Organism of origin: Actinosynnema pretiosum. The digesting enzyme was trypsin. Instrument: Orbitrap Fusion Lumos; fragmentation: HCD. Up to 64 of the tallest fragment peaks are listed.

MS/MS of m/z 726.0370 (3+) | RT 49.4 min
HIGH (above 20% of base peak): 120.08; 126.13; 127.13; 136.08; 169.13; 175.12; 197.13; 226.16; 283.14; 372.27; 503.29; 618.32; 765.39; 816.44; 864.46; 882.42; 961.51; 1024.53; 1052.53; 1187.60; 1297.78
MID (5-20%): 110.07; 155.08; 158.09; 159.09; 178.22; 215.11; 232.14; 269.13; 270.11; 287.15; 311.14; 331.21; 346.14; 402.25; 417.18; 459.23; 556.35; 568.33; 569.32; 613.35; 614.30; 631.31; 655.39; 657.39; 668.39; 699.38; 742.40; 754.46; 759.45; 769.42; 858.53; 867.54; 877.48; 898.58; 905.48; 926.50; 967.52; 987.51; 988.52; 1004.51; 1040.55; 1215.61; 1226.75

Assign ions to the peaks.
175.12,y1
232.14,y2
331.21,y3
402.25,y4
503.29,y5
618.32,y6
765.39,y7
864.46,y8
961.51,y9
311.14,b2
614.30,b4
882.42,b7
1052.53,b9
1215.61,b10
158.09,y1-NH3
215.11,y2-NH3
283.14,a2
1024.53,a9
1187.60,a10
155.08,int(PG)
169.13,int(PV-CO)
197.13,int(PV)
269.13,int(PGN)
459.23,int(PVFD)
631.31,int(PVFDTA)
120.08,imm(F)
136.08,imm(Y)

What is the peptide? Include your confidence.
FYFRPGNLGYPVFDTAVGR [almost certain, 99%]

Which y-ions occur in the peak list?
y1, y2, y3, y4, y5, y6, y7, y8 and y9.